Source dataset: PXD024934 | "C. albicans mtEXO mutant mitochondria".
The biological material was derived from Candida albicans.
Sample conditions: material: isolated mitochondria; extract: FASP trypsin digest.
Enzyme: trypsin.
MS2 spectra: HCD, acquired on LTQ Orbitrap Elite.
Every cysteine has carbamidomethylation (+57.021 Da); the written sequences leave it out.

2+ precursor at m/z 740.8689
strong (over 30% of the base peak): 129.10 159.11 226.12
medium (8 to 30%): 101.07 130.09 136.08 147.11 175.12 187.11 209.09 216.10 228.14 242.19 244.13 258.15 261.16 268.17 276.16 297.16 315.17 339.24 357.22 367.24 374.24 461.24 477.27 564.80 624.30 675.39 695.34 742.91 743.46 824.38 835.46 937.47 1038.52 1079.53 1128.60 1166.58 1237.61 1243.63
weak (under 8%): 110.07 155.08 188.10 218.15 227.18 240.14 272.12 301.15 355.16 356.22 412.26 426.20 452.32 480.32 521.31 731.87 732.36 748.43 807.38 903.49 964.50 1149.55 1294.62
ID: DKAQTLEAYGQEK [0.99]
Formula: C63H101N17O24; Mass error: +1.8 ppm; Share of listed intensity explained: 51%; Taxon: Candida albicans; Observed mass: 1479.723 Da
What each peak is: 147.11 [y1] | 276.16 [y2] | 461.24 [y4] | 624.30 [y5] | 695.34 [y6] | 824.38 [y7] | 937.47 [y8] | 1038.52 [y9] | 1166.58 [y10] | 1237.61 [y11] | 244.13 [b2] | 315.17 [b3] | 129.10 [y1-H2O] | 130.09 [y1-NH3] | 258.15 [y2-H2O] | 1149.55 [y10-NH3] | 226.12 [b2-H2O] | 297.16 [b3-H2O] | 426.20 [b4-NH3] | 731.87 [precursor-H2O 2+] | 732.36 [precursor-NH3 2+] | 301.15 [int. AQT] | 101.07 [Q immonium] | 136.08 [Y immonium]